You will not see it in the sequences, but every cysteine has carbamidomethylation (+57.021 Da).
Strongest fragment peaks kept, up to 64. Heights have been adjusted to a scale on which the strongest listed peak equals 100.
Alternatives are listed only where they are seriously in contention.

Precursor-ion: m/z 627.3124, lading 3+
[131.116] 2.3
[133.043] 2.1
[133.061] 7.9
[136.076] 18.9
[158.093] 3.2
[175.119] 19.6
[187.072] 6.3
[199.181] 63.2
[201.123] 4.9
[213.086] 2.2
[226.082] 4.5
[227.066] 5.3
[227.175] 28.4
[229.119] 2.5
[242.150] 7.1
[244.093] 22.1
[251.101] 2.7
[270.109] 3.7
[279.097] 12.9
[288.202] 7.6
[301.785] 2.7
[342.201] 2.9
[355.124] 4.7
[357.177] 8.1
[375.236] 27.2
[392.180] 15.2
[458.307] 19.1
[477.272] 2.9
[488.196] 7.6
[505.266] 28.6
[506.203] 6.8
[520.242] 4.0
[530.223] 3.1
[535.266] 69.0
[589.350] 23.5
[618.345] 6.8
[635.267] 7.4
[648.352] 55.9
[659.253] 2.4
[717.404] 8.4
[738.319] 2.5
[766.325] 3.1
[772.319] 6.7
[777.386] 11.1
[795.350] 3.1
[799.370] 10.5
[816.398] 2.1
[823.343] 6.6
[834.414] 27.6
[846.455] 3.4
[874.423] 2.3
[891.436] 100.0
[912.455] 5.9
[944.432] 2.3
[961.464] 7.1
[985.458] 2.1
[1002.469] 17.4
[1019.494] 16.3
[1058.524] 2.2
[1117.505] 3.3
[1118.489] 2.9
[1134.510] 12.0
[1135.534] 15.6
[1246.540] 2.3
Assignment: LIYDLQDQGGELCSLR, very strong
Monoisotopic mass: 1878.9146 Da; Error: +0.4 ppm; Bonds covered: 13 of 15; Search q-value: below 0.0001
What each peak is: y8+ = 891.436 | y4+ = 535.266 | a2+ = 199.181 | y5+ = 648.352 | b4+ = 505.266 | b2+ = 227.175 | y7+ = 834.414 | y3+ = 375.236 | internal QD = 244.093 | y1+ = 175.119 | imm Y = 136.076 | y9-NH3+ = 1002.469 | y9+ = 1019.494 | internal IYD = 392.180 | internal YD = 279.097 | y10+ = 1134.510 | y6+ = 777.386 | internal DLQ = 357.177 | y2+ = 288.202 | internal LQ = 242.150 | b5+ = 618.345 | internal GE = 187.072 | internal SL = 201.123 | internal YDLQ = 520.242 | y10-NH3+ = 1117.505 | y1-NH3+ = 158.093 | a4+ = 477.272 | internal YD-CO = 251.101 | internal DL = 229.119 | y7-H2O+ = 816.398 | imm C(cam) = 133.043

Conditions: Derived from Sordaria macrospora. The enzyme used for digestion was trypsin.